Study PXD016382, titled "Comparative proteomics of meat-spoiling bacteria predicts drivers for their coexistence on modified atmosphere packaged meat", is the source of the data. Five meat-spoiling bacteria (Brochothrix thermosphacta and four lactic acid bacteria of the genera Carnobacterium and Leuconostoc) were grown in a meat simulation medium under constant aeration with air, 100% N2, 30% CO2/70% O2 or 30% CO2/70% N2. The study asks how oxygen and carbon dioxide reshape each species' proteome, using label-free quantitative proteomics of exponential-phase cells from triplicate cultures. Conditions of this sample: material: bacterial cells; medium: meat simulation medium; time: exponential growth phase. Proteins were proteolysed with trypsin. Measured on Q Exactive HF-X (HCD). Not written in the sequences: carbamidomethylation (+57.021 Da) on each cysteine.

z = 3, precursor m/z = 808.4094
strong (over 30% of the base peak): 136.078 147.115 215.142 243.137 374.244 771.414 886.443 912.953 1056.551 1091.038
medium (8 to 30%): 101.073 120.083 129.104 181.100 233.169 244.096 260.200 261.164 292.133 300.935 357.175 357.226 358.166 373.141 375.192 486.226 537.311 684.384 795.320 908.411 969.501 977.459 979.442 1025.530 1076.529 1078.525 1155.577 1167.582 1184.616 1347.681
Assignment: IEDQLGDLAVYQGLDSFYNLK with a sodium ion in place of a proton (+21.982 Da) (unlocalised), 90%
Source protein: Enolase (eno, A0A2R7ZY60)
Position in protein: 409-429
Neutral mass: 2422.206 Da
Peak assignments: y1 +K at 147.115 | y2 +L at 260.200 | y3 +N at 374.244 | y4 +Y at 537.311 | y5 +F at 684.384 | y6 +S at 771.414 | y7 +D at 886.443 | y9 +GL at 1056.551 | y10 +Q at 1184.616 | y11 +Y at 1347.681 | y16++ at 912.953 | y17++ +L at 969.501 | y19++ +DQ at 1091.038 | y20++ +E at 1155.577 | b2 +IE at 243.137 | b3 +D at 358.166 | b4 +Q at 486.226 | b9 at 977.459 | b10 +V at 1076.529 | y1-H2O at 129.104 | y10-NH3 at 1167.582 | a2 at 215.142 | int DQ at 244.096 | int YQ at 292.133 | int EDQ at 373.141 | immonium Q at 101.073 | immonium F at 120.083 | immonium Y at 136.078